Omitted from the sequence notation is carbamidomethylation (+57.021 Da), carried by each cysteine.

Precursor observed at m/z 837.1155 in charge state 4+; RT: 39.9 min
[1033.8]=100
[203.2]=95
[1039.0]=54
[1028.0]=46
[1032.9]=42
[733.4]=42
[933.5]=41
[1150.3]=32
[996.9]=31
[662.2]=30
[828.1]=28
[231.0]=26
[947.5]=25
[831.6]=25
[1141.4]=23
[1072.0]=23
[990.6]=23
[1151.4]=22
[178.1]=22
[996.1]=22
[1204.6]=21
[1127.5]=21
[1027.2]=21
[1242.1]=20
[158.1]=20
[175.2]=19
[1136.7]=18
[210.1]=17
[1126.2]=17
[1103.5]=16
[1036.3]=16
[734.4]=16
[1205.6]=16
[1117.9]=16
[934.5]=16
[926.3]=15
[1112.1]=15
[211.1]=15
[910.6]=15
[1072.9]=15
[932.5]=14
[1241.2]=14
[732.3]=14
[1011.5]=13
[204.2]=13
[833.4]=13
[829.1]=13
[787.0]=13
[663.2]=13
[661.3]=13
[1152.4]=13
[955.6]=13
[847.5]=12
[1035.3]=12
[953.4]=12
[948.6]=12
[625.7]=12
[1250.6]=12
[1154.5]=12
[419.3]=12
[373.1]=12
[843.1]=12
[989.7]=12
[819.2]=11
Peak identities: 175.2 -> y1, 419.3 -> y3, 210.1 -> y3++, 662.2 -> y5, 733.4 -> y6, 933.5 -> y8, 1103.5 -> y10, 1204.6 -> y11, 787.0 -> y14++, 1136.7 -> y20++, 953.4 -> y24+++, 1039.0 -> y26+++, 231.0 -> b2, 955.6 -> b15++, 1035.3 -> b16++, 1150.3 -> b19++, 158.1 -> y1-NH3, 1241.2 -> b21-H2O++, 203.2 -> a2, 663.2 -> y5 13C, 734.4 -> y6 13C, 934.5 -> y8 13C, 1205.6 -> y11 13C
Match: MVQEQCCHSQLEELHCATGISLANEQ[+0.9840]DR isolated at M+1
ID confidence: 85%
Close rivals: another sequence or form 15%
Mods: deamidation on Q26; Chemical formula: C133H214N42O51S4; Monoisotopic mass: 3343.4326 Da; Explained intensity: 41%; Bonds covered: 14 of 27; Order not shown by the fragments: M1-V2, Q3-E4, Q5-H8, S9-L14, S21-L22, N24-E25, Q26-D27

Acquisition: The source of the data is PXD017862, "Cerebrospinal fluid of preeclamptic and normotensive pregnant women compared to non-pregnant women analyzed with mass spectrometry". This one is from Homo sapiens. Protein digestion was performed with trypsin. MS/MS on Orbitrap Fusion Lumos, fragmentation by HCD. MS2 resolution: low (0.5 m/z tolerance).